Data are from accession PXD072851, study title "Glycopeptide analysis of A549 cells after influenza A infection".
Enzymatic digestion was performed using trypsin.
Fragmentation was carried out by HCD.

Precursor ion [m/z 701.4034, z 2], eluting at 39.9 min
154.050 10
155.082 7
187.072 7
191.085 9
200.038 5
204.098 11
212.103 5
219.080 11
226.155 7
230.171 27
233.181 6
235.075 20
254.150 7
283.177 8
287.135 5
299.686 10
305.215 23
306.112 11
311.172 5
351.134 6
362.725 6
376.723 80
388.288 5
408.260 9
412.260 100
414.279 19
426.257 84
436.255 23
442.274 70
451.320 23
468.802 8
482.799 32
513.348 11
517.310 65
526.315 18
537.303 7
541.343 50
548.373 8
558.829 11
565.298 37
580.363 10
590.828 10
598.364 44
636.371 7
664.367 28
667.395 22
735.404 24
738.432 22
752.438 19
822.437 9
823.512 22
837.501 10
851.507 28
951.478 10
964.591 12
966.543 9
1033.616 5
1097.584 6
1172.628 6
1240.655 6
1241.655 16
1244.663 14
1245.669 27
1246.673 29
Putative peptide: (tmtpro)-MEVASEK(tmtpro)
Confidence: 99%
PTMs: a TMTpro tag on the N-terminus and a TMTpro tag on K7
Monoisotopic mass: 1400.7830 Da
Error: +6.6 ppm
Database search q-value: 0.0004
From protein: Nuclear pore complex protein Nup50 (NUP50, Q9UKX7)
Protein positions: 251-257
Organism: Homo sapiens
Measured neutral mass: 1400.792 Da
Order not shown by the fragments: none
Fragment matches: y_1 = 451.320; y_2 = 580.363; y_3 = 667.395; y_4 = 738.432; y_5 = 837.501; y_6 = 966.543; b_1 = 436.255; b_2 = 565.298; b_3 = 664.367; b_4 = 735.404; b_5 = 822.437; b_6 = 951.478; a_1 = 408.260; a_2 = 537.303; a_3 = 636.371; intact tag = 305.215